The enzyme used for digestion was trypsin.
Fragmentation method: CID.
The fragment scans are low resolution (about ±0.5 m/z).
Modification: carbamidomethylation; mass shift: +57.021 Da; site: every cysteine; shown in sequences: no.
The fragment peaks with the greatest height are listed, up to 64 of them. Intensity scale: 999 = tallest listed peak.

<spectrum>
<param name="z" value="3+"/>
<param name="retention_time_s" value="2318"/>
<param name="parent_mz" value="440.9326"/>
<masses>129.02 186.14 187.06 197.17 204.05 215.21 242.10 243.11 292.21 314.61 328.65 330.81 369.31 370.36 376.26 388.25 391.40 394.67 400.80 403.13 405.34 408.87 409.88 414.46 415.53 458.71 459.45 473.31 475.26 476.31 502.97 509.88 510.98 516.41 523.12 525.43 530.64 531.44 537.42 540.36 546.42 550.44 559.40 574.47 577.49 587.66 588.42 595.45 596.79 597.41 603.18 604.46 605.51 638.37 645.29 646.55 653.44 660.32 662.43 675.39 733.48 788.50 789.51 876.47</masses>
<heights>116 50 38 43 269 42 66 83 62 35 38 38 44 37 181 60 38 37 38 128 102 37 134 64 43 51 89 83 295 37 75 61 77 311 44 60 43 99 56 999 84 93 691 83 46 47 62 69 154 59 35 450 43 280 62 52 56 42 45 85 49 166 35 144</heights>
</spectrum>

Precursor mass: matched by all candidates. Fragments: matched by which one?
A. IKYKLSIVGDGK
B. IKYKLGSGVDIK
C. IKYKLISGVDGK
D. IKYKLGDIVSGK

IKYKLSIVGDGK, listed as A.

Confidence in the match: 99%
Peak annotations:
m/z 540.36: y10^2+
m/z 559.40: b10^2+
m/z 604.46: y11^2+
m/z 516.41: b4-NH3
m/z 475.26: y5
m/z 204.05: y2
m/z 376.26: y4
m/z 788.50: y8
m/z 405.34: b3
m/z 531.44: y10-H2O^2+
m/z 550.44: b10-H2O^2+
m/z 675.39: y7
m/z 473.31: b8^2+
m/z 388.25: b3-NH3
m/z 646.55: b5
m/z 186.14: y2-H2O
m/z 733.48: b6
m/z 476.31: y5 isotope
m/z 789.51: y8 isotope